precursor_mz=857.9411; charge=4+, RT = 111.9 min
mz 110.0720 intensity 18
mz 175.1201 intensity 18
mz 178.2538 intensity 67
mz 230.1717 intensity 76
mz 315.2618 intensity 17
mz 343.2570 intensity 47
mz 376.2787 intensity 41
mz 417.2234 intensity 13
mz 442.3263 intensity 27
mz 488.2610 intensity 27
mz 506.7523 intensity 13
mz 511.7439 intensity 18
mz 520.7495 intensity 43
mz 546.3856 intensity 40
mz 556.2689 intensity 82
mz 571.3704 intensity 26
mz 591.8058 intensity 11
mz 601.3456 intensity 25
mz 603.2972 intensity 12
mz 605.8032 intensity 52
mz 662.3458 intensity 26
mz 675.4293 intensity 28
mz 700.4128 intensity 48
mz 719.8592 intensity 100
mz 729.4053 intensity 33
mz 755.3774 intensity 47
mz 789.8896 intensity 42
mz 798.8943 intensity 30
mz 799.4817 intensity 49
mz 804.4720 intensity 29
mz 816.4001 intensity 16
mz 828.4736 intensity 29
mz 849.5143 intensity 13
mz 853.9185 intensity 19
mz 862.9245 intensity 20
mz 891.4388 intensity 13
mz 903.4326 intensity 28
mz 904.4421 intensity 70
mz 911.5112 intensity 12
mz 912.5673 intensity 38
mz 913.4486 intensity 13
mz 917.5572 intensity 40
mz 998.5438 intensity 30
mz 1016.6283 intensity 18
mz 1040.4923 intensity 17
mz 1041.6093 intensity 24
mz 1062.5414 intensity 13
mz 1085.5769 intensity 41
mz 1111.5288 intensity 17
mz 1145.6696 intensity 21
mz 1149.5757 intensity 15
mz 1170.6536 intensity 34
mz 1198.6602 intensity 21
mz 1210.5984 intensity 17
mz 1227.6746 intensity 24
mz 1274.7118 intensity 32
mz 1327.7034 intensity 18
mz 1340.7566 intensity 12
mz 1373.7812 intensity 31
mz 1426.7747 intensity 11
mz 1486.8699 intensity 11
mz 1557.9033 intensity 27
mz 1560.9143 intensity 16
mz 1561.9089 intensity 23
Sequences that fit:
- (+229.16)-EAEEQSHAVLDASQTLVELSSM(+15.99)VQLAQNR | 99%
Elemental formula: C140[13C]4H239N40[15N]O53S | Precursor error: +7.6 ppm | Explained intensity: 56% | Bonds covered: 19 of 28 | Protein's organism: Desulfitobacterium hafniense | Observed mass: 3427.735 Da | Order taken from the database: E1-Q5, L16-L19, S21-M22, Q27-N28
Assignments:
mz,ion
110.0720,Imm-H
175.1201,y1
230.1717,tag ion
417.2234,y3
488.2610,y4
511.7439,b7-H2O^2+
520.7495,b7^2+
556.2689,b8^2+
601.3456,y5
605.8032,b9^2+
662.3458,b10^2+
719.8592,b11^2+
729.4053,y6
755.3774,b12^2+
789.8896,b13-H2O^2+
798.8943,b13^2+
816.4001,b5
828.4736,y7
853.9185,b14-H2O^2+
862.9245,b14^2+
903.4326,b6
904.4421,b15-H2O^2+
911.5112,y8-CH4SO
913.4486,b15^2+
998.5438,y9-CH4SO
1040.4923,b7
1062.5414,y9
1085.5769,y10-CH4SO
1111.5288,b8
1149.5757,y10
1198.6602,y11-CH4SO
1210.5984,b9
1327.7034,y12-CH4SO
1426.7747,y13-CH4SO

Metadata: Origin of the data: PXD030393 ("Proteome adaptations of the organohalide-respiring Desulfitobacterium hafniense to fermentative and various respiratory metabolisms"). Species sampled: Desulfitobacterium hafniense DCB-2. Proteolysis was carried out with trypsin. Mass spectrometer: Orbitrap Fusion Lumos. Fragmentation method: HCD.